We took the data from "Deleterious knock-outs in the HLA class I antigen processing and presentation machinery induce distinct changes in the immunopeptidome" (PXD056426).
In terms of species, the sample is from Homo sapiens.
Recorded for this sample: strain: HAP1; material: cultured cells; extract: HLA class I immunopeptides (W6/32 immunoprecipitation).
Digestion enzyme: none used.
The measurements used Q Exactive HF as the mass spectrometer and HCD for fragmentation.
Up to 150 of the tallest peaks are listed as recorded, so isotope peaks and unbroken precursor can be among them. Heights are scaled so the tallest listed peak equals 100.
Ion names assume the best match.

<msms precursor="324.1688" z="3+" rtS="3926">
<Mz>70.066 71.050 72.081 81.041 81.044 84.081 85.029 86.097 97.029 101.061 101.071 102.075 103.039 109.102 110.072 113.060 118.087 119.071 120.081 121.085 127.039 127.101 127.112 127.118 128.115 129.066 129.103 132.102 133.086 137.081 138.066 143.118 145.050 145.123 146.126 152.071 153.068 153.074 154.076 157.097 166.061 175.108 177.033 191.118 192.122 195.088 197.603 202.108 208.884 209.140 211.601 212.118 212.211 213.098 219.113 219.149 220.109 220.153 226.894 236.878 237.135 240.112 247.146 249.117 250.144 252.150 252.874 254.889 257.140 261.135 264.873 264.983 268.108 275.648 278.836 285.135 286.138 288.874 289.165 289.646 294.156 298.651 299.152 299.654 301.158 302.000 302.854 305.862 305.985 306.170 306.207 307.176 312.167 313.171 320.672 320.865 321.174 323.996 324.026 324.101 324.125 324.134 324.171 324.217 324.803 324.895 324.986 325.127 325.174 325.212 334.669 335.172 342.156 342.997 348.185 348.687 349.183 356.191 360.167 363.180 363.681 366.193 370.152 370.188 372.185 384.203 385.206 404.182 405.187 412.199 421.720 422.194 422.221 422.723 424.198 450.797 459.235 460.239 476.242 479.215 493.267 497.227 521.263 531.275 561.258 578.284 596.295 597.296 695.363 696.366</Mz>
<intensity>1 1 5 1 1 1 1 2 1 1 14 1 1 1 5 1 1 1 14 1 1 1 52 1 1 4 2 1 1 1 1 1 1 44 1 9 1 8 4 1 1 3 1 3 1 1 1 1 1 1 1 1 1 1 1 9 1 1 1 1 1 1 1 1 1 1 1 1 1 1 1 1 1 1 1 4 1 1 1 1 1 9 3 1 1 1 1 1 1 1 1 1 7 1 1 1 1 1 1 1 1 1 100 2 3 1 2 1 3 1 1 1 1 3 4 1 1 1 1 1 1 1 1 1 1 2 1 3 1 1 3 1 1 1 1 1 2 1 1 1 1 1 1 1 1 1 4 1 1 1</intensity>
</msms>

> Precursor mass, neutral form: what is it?
969.485 Da, i.e. (m/z − 1.00728) × 3.

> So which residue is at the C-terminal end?
Valine, V.

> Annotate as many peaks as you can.
72.081 is Imm-V | 101.071 is a2 | 102.075 is a2 M+1 | 110.072 is Imm-H | 118.087 is y1 | 120.081 is Imm-F | 121.085 is Imm-F M+1 | 129.066 is b2 | 157.097 is y2-H2O | 175.108 is y2 | 294.156 is y3-H2O | 298.651 is y5^2 | 299.152 is y5^2 M+1 | 299.654 is y5^2 M+2 | 312.167 is y3 | 313.171 is y3 M+1 | 324.171 is p^3 | 342.156 is internal FHG | 348.185 is y6^2 | 348.687 is y6^2 M+1 | 384.203 is internal FVH | 385.206 is internal FVH M+1 | 421.720 is y7^2 | 422.194 is internal HFH | 422.221 is y7^2 M+1 | 422.723 is y7^2 M+2 | 459.235 is y4 | 460.239 is y4 M+1 | 479.215 is internal HFHG | 521.263 is internal VHFH | 531.275 is internal FVHF | 596.295 is y5 | 597.296 is y5 M+1 | 695.363 is y6 | 696.366 is y6 M+1

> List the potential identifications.
1. GAFVHFHGV [99%]

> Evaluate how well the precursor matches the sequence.
+2.6 ppm, based on a calculated m/z of 324.1680.

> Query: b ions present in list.
b2.

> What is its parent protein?
Adiponectin receptor protein 2 (ADIPOR2, Q86V24), residues 358 to 366.

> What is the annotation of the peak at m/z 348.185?
Peak m/z 348.185 -> y6^2: the last 6 residues (VHFHGV), charge 2+.